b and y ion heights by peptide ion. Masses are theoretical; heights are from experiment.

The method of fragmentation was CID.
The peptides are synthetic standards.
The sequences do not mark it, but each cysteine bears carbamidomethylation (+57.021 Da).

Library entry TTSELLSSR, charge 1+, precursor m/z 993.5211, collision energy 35
349.183	4	y3
419.177	3	b4
462.267	7	y4
532.261	8	b5
575.351	100	y5
645.345	6	b6
704.394	6	y6
732.377	2	b7
791.426	11	y7
892.473	6	y8

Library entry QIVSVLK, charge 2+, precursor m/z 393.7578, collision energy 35
260.197	40	y2
359.265	20	y3
446.297	100	y4
545.366	50	y5

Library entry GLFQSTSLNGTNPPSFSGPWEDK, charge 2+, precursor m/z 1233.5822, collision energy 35
391.182	1	y3
634.320	1	b6
674.314	5	y5
721.352	1	b7
731.336	12	y6
816.868	3	y15(2+)
818.368	21	y7
834.436	3	b8
948.479	3	b9
965.436	8	y8
967.450	2	y18(2+)
1005.500	2	b10
1052.468	7	y9
1074.995	1	y20(2+)
1106.548	4	b11
1149.521	13	y10
1205.072	19	y22(2+)
1220.591	20	b12
1246.574	100	y11
1317.643	2	b13
1360.617	15	y12
1461.664	4	y13
1501.728	4	b15
1518.686	13	y14
1632.729	14	y15
1648.797	3	b16
1735.829	3	b17
1745.813	3	y16
1832.845	2	y17
1933.893	1	y18

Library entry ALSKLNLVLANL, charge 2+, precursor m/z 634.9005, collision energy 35
185.128	1	b2
246.145	12	y2
272.160	1	b3
314.195	2	b6(2+)
317.182	9	y3
370.737	2	b7(2+)
400.255	2	b4
420.271	2	b8(2+)
430.266	30	y4
476.813	21	b9(2+)
499.324	6	y9(2+)
512.332	56	b10(2+)
513.340	20	b5
529.334	18	y5
542.840	6	y10(2+)
569.353	100	b11(2+)
599.382	15	y11(2+)
627.382	7	b6
642.419	3	y6
740.466	20	b7
756.461	5	y7
839.535	63	b8
869.545	3	y8
952.619	27	b9
997.640	1	y9
1023.656	39	b10
1084.672	6	y10
1137.699	5	b11

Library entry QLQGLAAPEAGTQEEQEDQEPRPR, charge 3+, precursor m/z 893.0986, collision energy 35
263.166	1	y4(2+)
370.208	2	b3
391.717	7	y6(2+)
525.326	2	y4
540.314	2	b5
577.781	1	y9(2+)
611.351	2	b6
682.388	3	b7
782.427	3	y6
849.888	1	y14(2+)
998.454	49	y17(2+)
1033.972	65	y18(2+)
1036.542	1	b11
1069.491	100	y19(2+)
1126.033	8	y20(2+)
1154.555	38	y9
1218.573	32	y22(2+)

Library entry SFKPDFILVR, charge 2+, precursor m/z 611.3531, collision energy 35
363.203	2	b3
387.271	1	y3
430.255	1	y7(2+)
494.303	31	y8(2+)
500.355	1	y4
567.837	1	y9(2+)
575.282	3	b5
647.424	8	y5
762.451	3	y6
859.504	100	y7
987.599	4	y8
1047.587	1	b9

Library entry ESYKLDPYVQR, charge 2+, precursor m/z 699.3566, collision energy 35
303.178	2	y2
380.145	1	b3
402.246	1	y3
508.240	2	b4
509.788	6	y8(2+)
591.319	7	y9(2+)
621.324	6	b5
634.835	5	y10(2+)
662.362	100	y5
736.351	28	b6
777.389	24	y6
890.473	22	y7
1018.568	3	y8

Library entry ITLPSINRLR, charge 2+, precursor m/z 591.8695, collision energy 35
175.119	14	y1
215.139	10	b2
288.203	12	y2
328.223	3	b3
336.219	3	y5(2+)
425.276	3	b4
428.262	100	y7(2+)
444.304	6	y3
448.272	1	b8(2+)
484.804	75	y8(2+)
504.814	4	b9(2+)
512.308	6	b5
535.327	43	y9(2+)
558.347	12	y4
625.392	3	b6
671.431	7	y5
739.435	3	b7
758.463	13	y6
855.516	61	y7
895.536	19	b8
968.600	6	y8
1008.620	39	b9
1069.648	3	y9

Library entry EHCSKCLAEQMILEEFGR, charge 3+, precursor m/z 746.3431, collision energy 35
232.140	12	y2
254.629	1	y4(2+)
257.589	2	b4(2+)
267.109	8	b2
319.151	2	y5(2+)
375.693	6	y6(2+)
379.209	37	y3
427.139	7	b3
432.235	2	y7(2+)
458.194	6	b7(2+)
493.713	4	b8(2+)
497.755	5	y8(2+)
508.251	55	y4
514.171	11	b4
558.234	15	b9(2+)
561.784	9	y9(2+)
622.263	29	b10(2+)
626.306	5	y10(2+)
637.294	100	y5
642.266	11	b5
661.824	9	y11(2+)
687.784	73	b11(2+)
718.366	26	y12(2+)
750.378	29	y6
800.868	63	b13(2+)
802.297	18	b6
862.429	12	y14(2+)
863.462	81	y7
865.389	41	b14(2+)
905.945	20	y15(2+)
915.381	6	b7
929.910	31	b15(2+)
986.418	64	b8
994.503	61	y8
1003.444	35	b16(2+)
1031.955	10	b17(2+)
1054.490	1	y17(2+)
1115.461	6	b9
1122.561	12	y9
1243.519	2	b10
1251.604	8	y10
1322.641	4	y11

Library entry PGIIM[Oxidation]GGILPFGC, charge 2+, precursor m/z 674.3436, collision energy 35
236.070	4	y2
268.166	2	b3
381.250	2	b4
480.191	90	y4
528.285	2	b5
585.307	9	b6
593.275	28	y5
642.328	10	b7
755.412	29	b8
820.402	2	y8
868.496	100	b9
967.438	4	y9
1112.617	8	b11
1169.639	5	b12

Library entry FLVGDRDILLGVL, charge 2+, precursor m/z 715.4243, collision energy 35
231.170	2	y2
261.160	1	b2
288.192	5	y3
401.276	6	y4
514.360	6	y5
515.290	5	b9(2+)
571.832	10	b10(2+)
585.348	3	y11(2+)
600.343	70	b11(2+)
627.444	6	y6
649.877	100	b12(2+)
688.378	2	b6
803.405	2	b7
898.572	2	y8
916.489	15	b8
1029.573	24	b9
1070.620	5	y10
1142.657	39	b10
1169.689	3	y11
1199.678	19	b11
1298.747	1	b12

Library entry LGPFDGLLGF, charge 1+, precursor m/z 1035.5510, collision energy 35
336.192	2	y3
415.234	5	b4
506.297	3	y5
530.261	48	b5
587.282	14	b6
621.324	4	y6
700.366	68	b7
768.393	23	y7
813.451	100	b8
865.445	75	y8
870.472	42	b9
922.467	7	y9

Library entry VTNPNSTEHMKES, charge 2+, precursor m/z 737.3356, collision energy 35
235.092	1	y2
315.166	4	b3
363.187	15	y3
494.228	8	y4
526.262	2	b5
531.730	7	y9(2+)
580.256	47	y10(2+)
613.294	2	b6
620.293	24	b11(2+)
631.287	18	y5
637.278	100	y11(2+)
684.814	70	b12(2+)
687.801	29	y12(2+)
714.342	4	b7
760.329	7	y6
843.384	7	b8
861.377	6	y7
948.409	9	y8
980.443	13	b9
1062.452	6	y9
1111.484	25	b10
1159.505	80	y10
1239.579	8	b11
1273.548	9	y11

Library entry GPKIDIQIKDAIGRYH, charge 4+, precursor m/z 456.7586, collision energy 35
155.081	2	b2
156.077	5	y1
266.635	3	y4(2+)
283.176	3	b3
312.689	2	b6(2+)
319.140	1	y2
320.507	1	y8(3+)
323.177	5	y5(2+)
358.696	19	y6(2+)
376.719	3	b7(2+)
393.896	2	b11(3+)
396.261	5	b4
400.888	2	y10(3+)
416.209	9	y7(2+)
433.261	3	b8(2+)
438.582	100	y11(3+)
475.241	1	y3
476.925	6	y12(3+)
480.257	12	y8(2+)
497.308	1	b9(2+)
502.631	8	b14(3+)
511.287	40	b5
514.619	10	y13(3+)
532.263	35	y4
536.799	32	y9(2+)
554.822	17	b10(2+)
557.318	28	y14(3+)
590.340	14	b11(2+)
600.828	9	y10(2+)
624.372	9	b6
645.347	4	y5
646.882	3	b12(2+)
657.370	6	y11(2+)
714.883	7	y12(2+)
716.384	6	y6
752.430	6	b7
753.444	2	b14(2+)
831.411	6	y7
865.514	4	b8